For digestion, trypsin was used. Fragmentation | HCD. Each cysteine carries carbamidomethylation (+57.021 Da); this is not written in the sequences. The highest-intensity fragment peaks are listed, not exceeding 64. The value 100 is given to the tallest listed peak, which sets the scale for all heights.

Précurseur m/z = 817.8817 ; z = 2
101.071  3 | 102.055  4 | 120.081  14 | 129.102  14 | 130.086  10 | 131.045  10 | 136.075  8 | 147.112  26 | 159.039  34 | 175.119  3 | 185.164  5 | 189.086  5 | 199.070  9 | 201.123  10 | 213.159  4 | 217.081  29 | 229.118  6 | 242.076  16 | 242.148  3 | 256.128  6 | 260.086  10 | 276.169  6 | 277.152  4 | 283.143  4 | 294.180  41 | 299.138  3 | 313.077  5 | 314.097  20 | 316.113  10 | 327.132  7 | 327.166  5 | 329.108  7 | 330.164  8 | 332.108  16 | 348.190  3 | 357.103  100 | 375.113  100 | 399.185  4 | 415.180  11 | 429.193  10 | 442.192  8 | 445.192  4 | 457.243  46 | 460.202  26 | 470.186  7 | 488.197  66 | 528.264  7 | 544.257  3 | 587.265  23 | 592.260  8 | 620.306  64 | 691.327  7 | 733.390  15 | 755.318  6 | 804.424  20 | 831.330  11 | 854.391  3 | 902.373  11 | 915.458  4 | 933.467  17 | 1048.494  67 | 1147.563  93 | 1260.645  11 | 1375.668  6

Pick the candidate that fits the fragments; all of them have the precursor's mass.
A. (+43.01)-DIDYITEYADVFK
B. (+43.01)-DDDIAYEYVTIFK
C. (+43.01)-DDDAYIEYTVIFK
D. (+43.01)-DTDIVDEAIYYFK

Answer: D
b and y ions matched: 3 for A, 3 for B, 3 for C and 18 for D.

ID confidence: 0.99
Assignments: 147.112 = y1+, 294.180 = y2+, 457.243 = y3+, 620.306 = y4+, 733.390 = y5+, 804.424 = y6+, 933.467 = y7+, 1048.494 = y8+, 1147.563 = y9+, 1260.645 = y10+, 1375.668 = y11+, 159.039 = b1+, 260.086 = b2+, 375.113 = b3+, 488.197 = b4+, 587.265 = b5+, 831.330 = b7+, 902.373 = b8+, 129.102 = y1-H2O+, 130.086 = y1-NH3+, 276.169 = y2-H2O+, 277.152 = y2-NH3+, 915.458 = y7-H2O+, 242.076 = b2-H2O+, 357.103 = b3-H2O+, 470.186 = b4-H2O+, 131.045 = a1+, 460.202 = a4+, 185.164 = int IV-CO, 189.086 = int TD-CO, 199.070 = int TD-H2O, 201.123 = int DI-CO, 213.159 = int IV, 217.081 = int TD, 229.118 = int DI, 299.138 = int YY-CO, 316.113 = int DEA, 327.132 = int YY, 330.164 = int TDI, 348.190 = int AIY, 415.180 = int VDEA, 102.055 = imm E, 120.081 = imm F, 136.075 = imm Y